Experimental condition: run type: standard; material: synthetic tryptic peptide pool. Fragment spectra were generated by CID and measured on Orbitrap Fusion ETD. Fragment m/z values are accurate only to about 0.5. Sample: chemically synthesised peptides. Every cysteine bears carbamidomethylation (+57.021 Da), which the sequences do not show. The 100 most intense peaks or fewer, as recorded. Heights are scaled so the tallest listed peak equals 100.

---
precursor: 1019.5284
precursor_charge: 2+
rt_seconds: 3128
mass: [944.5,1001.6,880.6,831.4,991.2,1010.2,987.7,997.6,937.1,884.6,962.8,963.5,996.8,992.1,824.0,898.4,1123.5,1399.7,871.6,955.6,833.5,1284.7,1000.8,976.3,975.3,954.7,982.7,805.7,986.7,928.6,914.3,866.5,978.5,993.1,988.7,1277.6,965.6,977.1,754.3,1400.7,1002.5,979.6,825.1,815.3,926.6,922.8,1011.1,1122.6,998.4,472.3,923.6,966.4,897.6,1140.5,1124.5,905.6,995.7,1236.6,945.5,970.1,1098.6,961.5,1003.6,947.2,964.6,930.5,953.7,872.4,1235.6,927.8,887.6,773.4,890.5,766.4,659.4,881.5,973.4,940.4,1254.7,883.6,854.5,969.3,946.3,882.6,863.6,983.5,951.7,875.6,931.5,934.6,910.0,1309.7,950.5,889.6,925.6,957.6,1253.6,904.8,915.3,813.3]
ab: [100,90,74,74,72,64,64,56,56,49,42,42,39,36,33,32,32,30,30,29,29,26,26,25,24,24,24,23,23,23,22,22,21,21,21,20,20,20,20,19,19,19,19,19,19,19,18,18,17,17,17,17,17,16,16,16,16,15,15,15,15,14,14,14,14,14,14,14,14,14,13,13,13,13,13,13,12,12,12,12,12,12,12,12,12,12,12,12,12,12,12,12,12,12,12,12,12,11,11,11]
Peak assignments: b8 = 754.3 | b16++ = 824.0 | y8 = 898.4 | b18++ = 937.1 | b9 = 940.4 | y18++ = 962.8 | y9 = 997.6 | y9 iso1 = 998.4 | prec-H2O++ = 1010.2 | y10 = 1098.6 | b11-H2O = 1122.6 | b11 = 1140.5 | b12 = 1277.6 | y11 = 1284.7 | y12 = 1399.7 | y12 iso1 = 1400.7
Top candidate: IPNSGAVDWTVHSGPQLLF, probability 99%
Modifications: none | Mass error: +5.0 ppm | Explained intensity: 20% | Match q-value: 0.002 | Cleavage: one end was not made by the enzyme